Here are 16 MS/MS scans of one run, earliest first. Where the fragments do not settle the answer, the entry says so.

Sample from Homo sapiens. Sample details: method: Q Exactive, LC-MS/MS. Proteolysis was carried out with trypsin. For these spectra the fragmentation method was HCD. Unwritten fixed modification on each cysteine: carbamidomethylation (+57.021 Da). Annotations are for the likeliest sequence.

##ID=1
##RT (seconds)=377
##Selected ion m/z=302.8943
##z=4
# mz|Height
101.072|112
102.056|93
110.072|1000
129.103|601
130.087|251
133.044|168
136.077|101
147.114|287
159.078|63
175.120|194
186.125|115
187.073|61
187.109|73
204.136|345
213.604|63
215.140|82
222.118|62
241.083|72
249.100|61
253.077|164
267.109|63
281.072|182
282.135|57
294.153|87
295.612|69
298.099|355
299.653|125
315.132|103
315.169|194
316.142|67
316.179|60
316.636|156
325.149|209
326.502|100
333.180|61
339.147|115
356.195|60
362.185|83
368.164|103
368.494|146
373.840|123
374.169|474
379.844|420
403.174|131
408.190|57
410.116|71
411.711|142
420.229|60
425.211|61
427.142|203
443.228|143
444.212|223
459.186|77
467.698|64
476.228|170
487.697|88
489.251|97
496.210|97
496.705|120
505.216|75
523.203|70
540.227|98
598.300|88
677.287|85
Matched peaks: {"y1": 147.114, "y2": 204.136, "y3": 333.180, "y5": 598.300, "y5^2+": 299.653, "y6^2+": 356.195, "y8^2+": 489.251, "y8^3+": 326.502, "y9^3+": 379.844, "y1-18": 129.103, "y1-17": 130.087, "y2-18": 186.125, "y2-17": 187.109, "y3-18": 315.169, "y4-18": 443.228, "y4-17": 444.212, "y4-18^2+": 222.118, "y7-18^2+": 411.711, "b4-17^2+": 241.083, "internal QEG": 315.132, "internal CHQ(+0.98)": 427.142, "internal CHQ(+0.98)L": 540.227, "immonium Q": 101.072, "immonium E": 102.056, "immonium H": 110.072, "immonium C(cam)": 133.044}
Peptide matches:
#1 ACHQ(+0.98)LHQEGK: high, 98%
Precursor error: +6.3 ppm; Measured neutral mass: 1207.548 Da

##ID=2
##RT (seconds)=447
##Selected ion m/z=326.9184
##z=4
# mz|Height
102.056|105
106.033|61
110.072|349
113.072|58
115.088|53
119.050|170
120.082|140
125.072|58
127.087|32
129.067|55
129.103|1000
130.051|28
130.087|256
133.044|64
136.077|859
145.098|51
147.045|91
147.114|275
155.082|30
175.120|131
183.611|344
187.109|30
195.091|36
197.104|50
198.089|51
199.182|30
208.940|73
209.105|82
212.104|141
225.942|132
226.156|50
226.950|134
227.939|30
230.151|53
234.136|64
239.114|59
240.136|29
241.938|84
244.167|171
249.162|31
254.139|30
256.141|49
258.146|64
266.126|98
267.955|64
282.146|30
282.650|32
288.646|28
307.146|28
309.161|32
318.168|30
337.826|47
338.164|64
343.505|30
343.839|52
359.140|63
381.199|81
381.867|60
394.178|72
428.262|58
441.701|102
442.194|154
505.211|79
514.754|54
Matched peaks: {"y1": 147.114, "y8^2+": 514.754, "y8^3+": 343.505, "y9^3+": 381.199, "b8^3+": 343.839, "y1-18": 129.103, "y1-17": 130.087, "y2-18": 258.146, "y7-17^2+": 442.194, "a2": 249.162, "immonium H": 110.072, "immonium C(cam)": 133.044, "immonium Y": 136.077}
Peptide matches:
#1 YLKQQCHAQ(+0.98)K: low, 40%
#2 YLKQQ(+0.98)CHAQK: very low, 25%
#3 YLKQ(+0.98)QCHAQK: very low, 25%
Measured neutral mass: 1303.644 Da

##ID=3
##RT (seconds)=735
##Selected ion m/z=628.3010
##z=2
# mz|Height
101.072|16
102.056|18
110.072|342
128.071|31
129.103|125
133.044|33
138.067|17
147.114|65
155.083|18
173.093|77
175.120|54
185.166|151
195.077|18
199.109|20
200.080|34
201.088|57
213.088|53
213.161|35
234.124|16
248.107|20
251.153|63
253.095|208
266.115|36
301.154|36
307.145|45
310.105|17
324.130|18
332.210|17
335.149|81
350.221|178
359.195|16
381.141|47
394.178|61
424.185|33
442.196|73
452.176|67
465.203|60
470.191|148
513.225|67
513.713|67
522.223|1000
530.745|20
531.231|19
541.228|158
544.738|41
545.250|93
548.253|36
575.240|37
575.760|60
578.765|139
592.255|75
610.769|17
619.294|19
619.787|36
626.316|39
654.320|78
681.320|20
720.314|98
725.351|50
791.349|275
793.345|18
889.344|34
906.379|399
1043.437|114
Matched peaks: {"y1": 175.120, "y2": 335.149, "y4": 592.255, "y5": 720.314, "y6": 791.349, "y7": 906.379, "y8": 1043.437, "y8^2+": 522.223, "y9^2+": 578.765, "b2": 213.161, "b3": 350.221, "y7-17": 889.344, "y8-17^2+": 513.713, "b3-18": 332.210, "a2": 185.166, "precursor-18^2+": 619.294, "precursor-17^2+": 619.787, "internal LH": 251.153, "internal HD": 253.095, "internal HDA": 324.130, "immonium Q": 101.072, "immonium H": 110.072, "immonium C(cam)": 133.044}
Peptide matches:
#1 VLHDAQQQ(+0.98)CR: low, 55%
#2 VLHDAQQ(+0.98)QCR: low, 40%
Measured neutral mass: 1254.587 Da

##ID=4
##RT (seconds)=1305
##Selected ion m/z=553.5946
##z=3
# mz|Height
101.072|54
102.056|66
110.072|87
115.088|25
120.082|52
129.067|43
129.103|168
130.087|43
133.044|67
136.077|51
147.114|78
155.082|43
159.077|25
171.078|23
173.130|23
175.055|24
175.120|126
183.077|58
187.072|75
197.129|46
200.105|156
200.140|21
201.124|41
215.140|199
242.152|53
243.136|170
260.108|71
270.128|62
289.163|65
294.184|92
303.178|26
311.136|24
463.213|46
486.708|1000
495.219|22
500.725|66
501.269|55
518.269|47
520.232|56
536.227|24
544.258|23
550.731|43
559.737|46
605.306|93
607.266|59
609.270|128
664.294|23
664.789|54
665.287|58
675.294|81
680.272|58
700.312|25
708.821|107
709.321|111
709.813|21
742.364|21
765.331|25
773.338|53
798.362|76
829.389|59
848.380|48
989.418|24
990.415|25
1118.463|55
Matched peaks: {"y1": 175.120, "y2": 303.178, "y4": 518.269, "y5": 605.306, "y6": 742.364, "y7": 829.389, "y8": 989.418, "y8^2+": 495.219, "y9": 1118.463, "y9^2+": 559.737, "y10^2+": 609.270, "y12^2+": 708.821, "y13^2+": 773.338, "b2": 243.136, "y8-17^2+": 486.708, "y9-18^2+": 550.731, "y11-18^2+": 664.294, "y11-17^2+": 664.789, "y12-17^2+": 700.312, "a2": 215.140, "internal AQ": 200.105, "immonium Q": 101.072, "immonium E": 102.056, "immonium H": 110.072, "immonium C(cam)": 133.044, "y11-17^2+ isotope": 665.287, "y12^2+ isotope": 709.321, "y8 isotope": 990.415}
Peptide matches:
#1 LQ(+0.98)AQVECSHSSQQR: fairly high, 95%
Precursor error: +8.5 ppm; Measured neutral mass: 1657.762 Da

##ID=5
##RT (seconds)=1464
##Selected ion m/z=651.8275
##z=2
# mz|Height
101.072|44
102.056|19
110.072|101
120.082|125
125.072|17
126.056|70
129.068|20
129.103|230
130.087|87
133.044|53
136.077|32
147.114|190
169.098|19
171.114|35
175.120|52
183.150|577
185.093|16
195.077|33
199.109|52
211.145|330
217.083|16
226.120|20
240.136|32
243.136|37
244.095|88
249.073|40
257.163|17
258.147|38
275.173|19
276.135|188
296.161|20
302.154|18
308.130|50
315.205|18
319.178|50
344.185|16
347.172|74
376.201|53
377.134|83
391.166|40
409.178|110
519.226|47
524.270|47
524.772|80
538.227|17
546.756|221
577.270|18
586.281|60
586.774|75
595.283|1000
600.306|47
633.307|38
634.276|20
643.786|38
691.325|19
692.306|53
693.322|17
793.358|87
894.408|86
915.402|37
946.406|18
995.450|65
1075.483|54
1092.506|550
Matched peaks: {"y1": 147.114, "y2": 275.173, "y5": 692.306, "y6": 793.358, "y7": 894.408, "y8": 995.450, "y9": 1092.506, "y9^2+": 546.756, "y10^2+": 595.283, "b2": 211.145, "y1-18": 129.103, "y1-17": 130.087, "y2-18": 257.163, "y2-17": 258.147, "y9-17": 1075.483, "y10-18^2+": 586.281, "y10-17^2+": 586.774, "a2": 183.150, "internal PT-28": 171.114, "internal PT": 199.109, "internal PPT": 296.161, "immonium Q": 101.072, "immonium C(cam)": 133.044}
Peptide matches:
#1 LPPTTTCQQ(+0.98)QK: low, 60%
#2 LPPTTTCQ(+0.98)QQK: low, 40%
Measured neutral mass: 1301.640 Da

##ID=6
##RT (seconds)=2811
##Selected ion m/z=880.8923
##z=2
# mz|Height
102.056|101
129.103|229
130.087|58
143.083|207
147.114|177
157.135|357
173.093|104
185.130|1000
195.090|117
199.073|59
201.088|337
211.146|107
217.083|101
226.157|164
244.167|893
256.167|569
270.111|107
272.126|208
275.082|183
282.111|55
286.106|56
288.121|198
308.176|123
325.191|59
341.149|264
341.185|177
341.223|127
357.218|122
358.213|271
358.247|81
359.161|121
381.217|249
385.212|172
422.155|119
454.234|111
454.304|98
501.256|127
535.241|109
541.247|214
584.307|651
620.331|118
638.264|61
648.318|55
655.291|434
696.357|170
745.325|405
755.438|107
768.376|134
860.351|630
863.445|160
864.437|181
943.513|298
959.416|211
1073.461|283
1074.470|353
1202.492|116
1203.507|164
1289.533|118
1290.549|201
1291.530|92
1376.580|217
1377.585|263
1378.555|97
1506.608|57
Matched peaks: {"y1": 147.114, "y2": 244.167, "y6": 745.325, "y7": 860.351, "y8": 959.416, "y9": 1073.461, "y10": 1202.492, "y11": 1289.533, "y12": 1376.580, "b2": 185.130, "b3": 256.167, "b4": 385.212, "y1-18": 129.103, "y1-17": 130.087, "y2-18": 226.157, "y3-18": 341.185, "b5-18": 454.234, "a2": 157.135, "a4": 357.218, "internal AES-18": 270.111, "internal AAE": 272.126, "internal AES": 288.121, "internal AAES": 359.161, "immonium E": 102.056, "y9 isotope": 1074.470, "y12 isotope": 1377.585}
Peptide matches:
#1 IAAESSENVDCPEN(+0.98)PK: fairly high, 95%
Precursor error: +7.4 ppm; Measured neutral mass: 1759.770 Da

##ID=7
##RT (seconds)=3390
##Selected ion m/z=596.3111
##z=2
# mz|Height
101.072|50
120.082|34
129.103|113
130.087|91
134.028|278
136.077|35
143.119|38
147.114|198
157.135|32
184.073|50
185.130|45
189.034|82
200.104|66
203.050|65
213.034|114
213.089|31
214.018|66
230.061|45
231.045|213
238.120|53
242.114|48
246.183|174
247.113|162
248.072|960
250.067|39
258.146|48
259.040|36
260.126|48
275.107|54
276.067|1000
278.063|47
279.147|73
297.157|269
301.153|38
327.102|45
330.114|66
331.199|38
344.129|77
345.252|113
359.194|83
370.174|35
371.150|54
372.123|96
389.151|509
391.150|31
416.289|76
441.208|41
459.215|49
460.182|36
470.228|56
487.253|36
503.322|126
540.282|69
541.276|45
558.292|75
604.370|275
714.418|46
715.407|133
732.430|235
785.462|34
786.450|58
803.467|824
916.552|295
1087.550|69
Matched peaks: {"y1": 147.114, "y2": 246.183, "y3": 345.252, "y4": 416.289, "y5": 503.322, "y6": 604.370, "y7": 732.430, "y8": 803.467, "y9": 916.552, "b2": 276.067, "b3": 389.151, "y1-18": 129.103, "y1-17": 130.087, "y7-18": 714.418, "y7-17": 715.407, "y8-18": 785.462, "b2-17": 259.040, "b3-17": 372.123, "a2": 248.072, "internal IA-28": 157.135, "internal IA": 185.130, "internal AQ": 200.104, "internal TSA-18": 242.114, "internal SAV": 258.146, "internal TSA": 260.126, "internal AQT": 301.153, "internal TSAV": 359.194, "immonium Q": 101.072}
Peptide matches:
#1 N(+0.98)CIAQTSAVVK: high, 99%
Precursor error: +9.3 ppm; Measured neutral mass: 1190.608 Da

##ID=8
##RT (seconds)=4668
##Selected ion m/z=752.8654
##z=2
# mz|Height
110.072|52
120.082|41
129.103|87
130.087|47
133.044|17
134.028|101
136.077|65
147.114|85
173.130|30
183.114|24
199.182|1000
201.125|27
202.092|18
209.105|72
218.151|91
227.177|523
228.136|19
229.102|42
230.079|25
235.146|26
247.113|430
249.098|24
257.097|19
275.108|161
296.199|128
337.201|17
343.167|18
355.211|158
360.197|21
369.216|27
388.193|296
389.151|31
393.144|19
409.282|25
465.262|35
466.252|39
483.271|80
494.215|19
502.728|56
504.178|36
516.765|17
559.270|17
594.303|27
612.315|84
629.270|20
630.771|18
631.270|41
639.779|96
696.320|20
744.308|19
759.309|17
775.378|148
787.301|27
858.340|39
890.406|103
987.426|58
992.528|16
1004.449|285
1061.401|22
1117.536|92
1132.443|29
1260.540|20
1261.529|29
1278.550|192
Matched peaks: {"y1": 147.114, "y2": 218.151, "y3": 355.211, "y4": 483.271, "y5": 612.315, "y6": 775.378, "y6^2+": 388.193, "y7": 890.406, "y10": 1278.550, "y10^2+": 639.779, "y11^2+": 696.320, "b2": 227.177, "y1-18": 129.103, "y1-17": 130.087, "y2-17": 201.125, "y3-18": 337.201, "y4-18": 465.262, "y5-18": 594.303, "y8-18": 987.426, "y8-18^2+": 494.215, "y10-18": 1260.540, "y10-17": 1261.529, "y10-18^2+": 630.771, "y10-17^2+": 631.270, "b8-18": 1004.449, "a2": 199.182, "internal HA": 209.105, "internal CIN(+0.98)": 389.151, "internal CIN(+0.98)D": 504.178, "immonium H": 110.072, "immonium C(cam)": 133.044, "immonium Y": 136.077}
Peptide matches:
#1 LICIN(+0.98)DYEQHAK: high, 99%
Precursor error: +8.9 ppm; Measured neutral mass: 1503.716 Da

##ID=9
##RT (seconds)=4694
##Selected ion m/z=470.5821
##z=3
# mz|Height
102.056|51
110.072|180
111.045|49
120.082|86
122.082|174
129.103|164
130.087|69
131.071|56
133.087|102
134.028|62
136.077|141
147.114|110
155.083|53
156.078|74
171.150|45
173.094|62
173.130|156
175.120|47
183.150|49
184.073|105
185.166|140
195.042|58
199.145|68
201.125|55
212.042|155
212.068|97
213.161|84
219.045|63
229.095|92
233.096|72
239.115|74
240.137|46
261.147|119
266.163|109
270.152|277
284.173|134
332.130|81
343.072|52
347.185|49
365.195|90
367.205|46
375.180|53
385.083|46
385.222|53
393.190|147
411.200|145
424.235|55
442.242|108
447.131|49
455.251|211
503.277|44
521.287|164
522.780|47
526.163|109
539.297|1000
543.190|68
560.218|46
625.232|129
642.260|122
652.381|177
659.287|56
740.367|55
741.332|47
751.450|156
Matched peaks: {"y1": 147.114, "y2": 284.173, "y3": 385.222, "y4": 442.242, "y5": 539.297, "y5^2+": 270.152, "y6": 652.381, "y7": 751.450, "b4": 447.131, "b5": 560.218, "b6": 659.287, "y1-18": 129.103, "y1-17": 130.087, "y2-18": 266.163, "y4-18": 424.235, "y5-18": 521.287, "y5-18^2+": 261.147, "b2-18": 212.068, "b5-17": 543.190, "b6-17": 642.260, "b7-17": 741.332, "internal PG": 155.083, "internal VV-28": 171.150, "internal LV-28": 185.166, "internal VV": 199.145, "internal LV": 213.161, "internal TH": 239.115, "internal PGTH": 393.190, "immonium H": 110.072}
Peptide matches:
#1 NN(+0.98)GCLVVLPGTHK: fairly high, 95%
#2 N(+0.98)NGCLVVLPGTHK: very low, 5%
Precursor error: +7.9 ppm; Measured neutral mass: 1408.724 Da

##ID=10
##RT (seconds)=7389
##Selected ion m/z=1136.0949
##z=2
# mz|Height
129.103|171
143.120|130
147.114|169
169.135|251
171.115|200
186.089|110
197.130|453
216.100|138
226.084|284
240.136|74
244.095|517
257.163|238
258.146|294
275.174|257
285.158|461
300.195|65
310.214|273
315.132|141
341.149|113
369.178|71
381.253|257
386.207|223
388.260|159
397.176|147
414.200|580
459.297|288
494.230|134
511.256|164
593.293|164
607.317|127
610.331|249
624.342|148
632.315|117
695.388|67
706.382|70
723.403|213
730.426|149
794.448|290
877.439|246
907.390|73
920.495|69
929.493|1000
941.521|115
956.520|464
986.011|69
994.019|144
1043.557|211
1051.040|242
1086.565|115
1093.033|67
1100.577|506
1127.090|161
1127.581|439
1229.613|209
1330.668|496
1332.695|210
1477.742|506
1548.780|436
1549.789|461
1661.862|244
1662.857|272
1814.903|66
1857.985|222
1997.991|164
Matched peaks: {"y1": 147.114, "y2": 275.174, "y3": 388.260, "y4": 459.297, "y6": 730.426, "y8": 956.520, "y9": 1043.557, "y10": 1100.577, "y11": 1229.613, "y12": 1330.668, "y13": 1477.742, "y14": 1548.780, "y15": 1661.862, "y17": 1857.985, "y17^2+": 929.493, "y18^2+": 994.019, "y19^2+": 1051.040, "y20^2+": 1086.565, "b2": 171.115, "b3": 285.158, "b4": 414.200, "b5": 511.256, "b6": 610.331, "b7": 723.403, "b8": 794.448, "b9": 941.521, "y1-18": 129.103, "y2-17": 258.146, "y17-18^2+": 920.495, "b4-17": 397.176, "b5-17": 494.230, "b6-17": 593.293, "b7-17": 706.382, "a2": 143.120, "a3": 257.163, "a4": 386.207, "precursor-18^2+": 1127.090, "precursor-17^2+": 1127.581, "internal PV-28": 169.135, "internal AN": 186.089, "internal PV": 197.130, "internal NE-28": 216.100, "internal NE-18": 226.084, "internal NE": 244.095, "internal PVL": 310.214, "internal ANE": 315.132, "internal NEP": 341.149, "internal PVLA": 381.253, "y14 isotope": 1549.789, "y15 isotope": 1662.857}
Peptide matches:
#1 VANEPVLAFTQ(+0.98)GSPERDALQK: high, 99%
Precursor error: +9.2 ppm; Measured neutral mass: 2270.175 Da

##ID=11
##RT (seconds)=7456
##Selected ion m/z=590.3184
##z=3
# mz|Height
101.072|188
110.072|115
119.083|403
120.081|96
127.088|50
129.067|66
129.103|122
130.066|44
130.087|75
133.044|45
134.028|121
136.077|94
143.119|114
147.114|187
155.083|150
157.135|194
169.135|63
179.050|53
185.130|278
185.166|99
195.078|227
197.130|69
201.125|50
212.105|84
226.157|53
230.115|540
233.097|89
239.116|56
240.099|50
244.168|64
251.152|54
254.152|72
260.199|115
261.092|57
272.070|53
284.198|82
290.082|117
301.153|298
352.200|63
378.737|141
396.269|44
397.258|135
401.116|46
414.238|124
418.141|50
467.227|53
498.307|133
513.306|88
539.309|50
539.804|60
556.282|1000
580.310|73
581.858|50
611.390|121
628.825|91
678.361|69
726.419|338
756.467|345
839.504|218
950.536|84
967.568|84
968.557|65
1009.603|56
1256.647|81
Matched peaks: {"y1": 147.114, "y2": 260.199, "y3": 397.258, "y4": 498.307, "y5": 611.390, "y6": 726.419, "y7": 839.504, "y8": 967.568, "y10": 1256.647, "y10^2+": 628.825, "y11^2+": 678.361, "b2": 230.115, "b3": 301.153, "b4": 414.238, "b5": 513.306, "y1-18": 129.103, "y1-17": 130.087, "y8-17": 950.536, "y9-18^2+": 539.804, "b2-18": 212.105, "internal AIV": 284.198, "internal LTH": 352.200, "internal CQ(+0.98)Q": 418.141, "internal DLTH": 467.227, "immonium Q": 101.072, "immonium H": 110.072, "immonium C(cam)": 133.044}
Peptide matches:
#1 TQAIVCQ(+0.98)QLDLTHLK: medium, 65%
#2 TQAIVCQQ(+0.98)LDLTHLK: very low, 35%
Measured neutral mass: 1767.933 Da

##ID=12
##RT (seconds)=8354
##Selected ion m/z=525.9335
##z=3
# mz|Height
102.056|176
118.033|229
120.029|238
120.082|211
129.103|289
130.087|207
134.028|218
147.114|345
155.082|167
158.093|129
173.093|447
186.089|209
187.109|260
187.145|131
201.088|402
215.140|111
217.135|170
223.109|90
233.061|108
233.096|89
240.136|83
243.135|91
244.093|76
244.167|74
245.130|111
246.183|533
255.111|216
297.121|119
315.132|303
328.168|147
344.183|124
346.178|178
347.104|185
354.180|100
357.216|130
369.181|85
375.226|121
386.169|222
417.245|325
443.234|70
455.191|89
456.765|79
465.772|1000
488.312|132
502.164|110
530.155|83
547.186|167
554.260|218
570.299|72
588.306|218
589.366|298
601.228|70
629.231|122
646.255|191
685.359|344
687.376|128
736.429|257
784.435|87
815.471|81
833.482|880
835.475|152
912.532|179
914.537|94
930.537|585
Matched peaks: {"y1": 147.114, "y2": 246.183, "y3": 375.226, "y4": 488.312, "y5": 589.366, "y6": 736.429, "y7": 833.482, "y7^2+": 417.245, "y8": 930.537, "y8^2+": 465.772, "b2": 201.088, "b5": 547.186, "b6": 646.255, "y1-18": 129.103, "y1-17": 130.087, "y3-18": 357.216, "y7-18": 815.471, "y8-18": 912.532, "y8-18^2+": 456.765, "b5-17": 530.155, "b6-17": 629.231, "a2": 173.093, "internal TI-28": 187.145, "internal TI": 215.140, "internal PF-28": 217.135, "internal IE": 243.135, "internal PF": 245.130, "internal PFT-18": 328.168, "internal TIE": 344.183, "internal PFT": 346.178, "internal N(+0.98)AC": 347.104, "internal PPFT": 443.234, "internal PFTIE": 588.306, "internal PPFTIE": 685.359, "internal PFTIEV": 687.376, "immonium E": 102.056, "immonium F": 120.082}
Peptide matches:
#1 AEN(+0.98)ACVPPFTIEVK: high, 99%
Precursor error: +8.6 ppm; Measured neutral mass: 1574.779 Da

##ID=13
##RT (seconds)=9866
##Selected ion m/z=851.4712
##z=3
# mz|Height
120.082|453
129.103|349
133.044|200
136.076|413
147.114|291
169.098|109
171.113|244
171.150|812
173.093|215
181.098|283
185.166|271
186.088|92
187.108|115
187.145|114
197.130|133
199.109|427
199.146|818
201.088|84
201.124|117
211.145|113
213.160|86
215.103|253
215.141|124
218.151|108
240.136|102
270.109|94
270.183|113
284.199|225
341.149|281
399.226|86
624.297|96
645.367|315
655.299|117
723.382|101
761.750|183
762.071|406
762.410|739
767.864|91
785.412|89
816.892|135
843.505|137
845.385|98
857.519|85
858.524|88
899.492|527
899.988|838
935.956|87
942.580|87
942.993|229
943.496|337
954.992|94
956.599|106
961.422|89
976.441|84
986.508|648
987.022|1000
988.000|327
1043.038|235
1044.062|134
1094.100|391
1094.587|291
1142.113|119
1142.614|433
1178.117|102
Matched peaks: {"y1": 147.114, "y2": 218.151, "y8": 843.505, "y9": 942.580, "y16^2+": 899.492, "y17^2+": 942.993, "y18^2+": 986.508, "y21^2+": 1142.113, "b2": 199.146, "b3": 270.183, "y1-18": 129.103, "y2-17": 201.124, "a2": 171.150, "internal LVA": 284.199, "internal PTIS": 399.226, "immonium C(cam)": 133.044, "y16^2+ isotope": 899.988, "y17^2+ isotope": 943.496}
Peptide matches:
#1 VVAPTISSPVCQEQ(+0.98)LVEAGRLVAK: low, 50%
#2 VVAPTISSPVCQ(+0.98)EQLVEAGRLVAK: low, 40%
Measured neutral mass: 2551.392 Da

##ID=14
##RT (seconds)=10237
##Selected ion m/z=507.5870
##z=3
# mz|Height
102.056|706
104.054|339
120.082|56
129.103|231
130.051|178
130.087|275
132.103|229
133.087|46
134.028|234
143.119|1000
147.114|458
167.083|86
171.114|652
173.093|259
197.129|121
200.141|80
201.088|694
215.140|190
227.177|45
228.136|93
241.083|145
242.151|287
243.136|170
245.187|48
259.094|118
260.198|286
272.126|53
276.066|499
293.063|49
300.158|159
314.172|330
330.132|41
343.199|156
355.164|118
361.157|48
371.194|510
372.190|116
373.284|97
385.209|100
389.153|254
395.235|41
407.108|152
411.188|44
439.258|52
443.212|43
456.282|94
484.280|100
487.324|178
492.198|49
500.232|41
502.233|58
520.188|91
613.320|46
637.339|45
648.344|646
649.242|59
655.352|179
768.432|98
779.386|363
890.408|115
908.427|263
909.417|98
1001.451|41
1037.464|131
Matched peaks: {"y1": 147.114, "y2": 260.198, "y3": 373.284, "y5": 648.344, "y6": 779.386, "y7": 908.427, "y8": 1037.464, "b2": 171.114, "b3": 242.151, "b4": 371.194, "b5": 484.280, "b6": 613.320, "y1-18": 129.103, "y1-17": 130.087, "y7-18": 890.408, "a2": 143.119, "a4": 343.199, "a5": 456.282, "internal AE-28": 173.093, "internal AE": 201.088, "internal EI-28": 215.140, "internal IL": 227.177, "internal EE-18": 241.083, "internal EI": 243.136, "internal EE": 259.094, "internal CN(+0.98)": 276.066, "internal VAE": 300.158, "internal AEI": 314.172, "internal CN(+0.98)I": 389.153, "internal MCN(+0.98)": 407.108, "internal CN(+0.98)IL": 502.233, "immonium E": 102.056, "immonium M": 104.054}
Peptide matches:
#1 AVAEIEEMCN(+0.98)ILK: high, 99%
Precursor error: +8.5 ppm; Measured neutral mass: 1519.739 Da

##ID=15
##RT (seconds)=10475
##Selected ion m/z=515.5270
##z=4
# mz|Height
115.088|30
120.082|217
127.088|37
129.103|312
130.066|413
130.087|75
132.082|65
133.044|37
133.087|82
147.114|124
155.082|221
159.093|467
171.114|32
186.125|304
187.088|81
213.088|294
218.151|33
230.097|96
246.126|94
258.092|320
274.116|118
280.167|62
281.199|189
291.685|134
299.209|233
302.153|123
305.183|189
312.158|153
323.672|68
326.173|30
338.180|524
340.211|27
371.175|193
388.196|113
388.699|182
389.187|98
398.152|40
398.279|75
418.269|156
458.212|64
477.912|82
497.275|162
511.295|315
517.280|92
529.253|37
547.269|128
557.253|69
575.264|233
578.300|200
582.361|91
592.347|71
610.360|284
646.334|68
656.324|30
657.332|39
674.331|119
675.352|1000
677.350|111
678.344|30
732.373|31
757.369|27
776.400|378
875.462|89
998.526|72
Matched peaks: {"y1": 147.114, "y2": 218.151, "y3": 305.183, "y4": 418.269, "y5": 578.300, "y6": 675.352, "y6^2+": 338.180, "y7": 776.400, "y8": 875.462, "b2": 186.125, "b3": 299.209, "b5": 511.295, "b6": 610.360, "y1-18": 129.103, "y1-17": 130.087, "b3-18": 281.199, "b6-18": 592.347, "a6": 582.361, "internal PG-28": 127.088, "internal PG": 155.082, "internal PD": 213.088, "internal PC-28": 230.097, "internal PC": 258.092, "internal PGF": 302.153, "internal PDV": 312.158, "internal IPD": 326.173, "internal PCI": 371.175, "internal PGFS": 389.187, "internal VTPC": 458.212, "internal PGFSW": 575.264, "internal PGFSWV": 674.331, "immonium F": 120.082, "immonium C(cam)": 133.044, "immonium W": 159.093}
Peptide matches:
#1 GKIPDVPGFSWVTPCISAK: high, 99%
Precursor error: +8.8 ppm; Measured neutral mass: 2058.079 Da

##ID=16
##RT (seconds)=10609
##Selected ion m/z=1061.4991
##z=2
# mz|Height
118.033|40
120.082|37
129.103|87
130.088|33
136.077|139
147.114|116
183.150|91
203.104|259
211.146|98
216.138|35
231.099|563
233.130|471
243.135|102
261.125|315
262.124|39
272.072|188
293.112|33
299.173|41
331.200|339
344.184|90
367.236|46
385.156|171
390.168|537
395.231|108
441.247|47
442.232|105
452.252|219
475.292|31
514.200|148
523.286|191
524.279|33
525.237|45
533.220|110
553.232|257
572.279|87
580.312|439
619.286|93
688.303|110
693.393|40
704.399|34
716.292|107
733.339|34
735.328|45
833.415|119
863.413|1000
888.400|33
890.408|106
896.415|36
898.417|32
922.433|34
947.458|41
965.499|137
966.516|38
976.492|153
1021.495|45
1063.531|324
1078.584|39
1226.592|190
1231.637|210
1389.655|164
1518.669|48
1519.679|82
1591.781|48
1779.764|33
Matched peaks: {"y1": 147.114, "y3": 331.200, "y5": 619.286, "y7": 863.413, "y8": 976.492, "y9": 1063.531, "y10": 1226.592, "y11": 1389.655, "b2": 231.099, "b3": 344.184, "b6": 733.339, "b7": 896.415, "y1-18": 129.103, "y1-17": 130.088, "y2-18": 216.138, "y4-18": 441.247, "y4-17": 442.232, "a2": 203.104, "internal LP-28": 183.150, "internal LP": 211.146, "internal PY-28": 233.130, "internal Q(+0.98)L": 243.135, "internal PY": 261.125, "internal YE": 293.112, "internal PYE": 390.168, "internal PFCQ": 533.220, "internal PYEY": 553.232, "internal PYEYY": 716.292, "immonium F": 120.082, "immonium Y": 136.077}
Peptide matches:
#1 TQ(+0.98)LPYEYYSLPFCQPSK: high, 99%
Precursor error: +3.4 ppm; Measured neutral mass: 2120.984 Da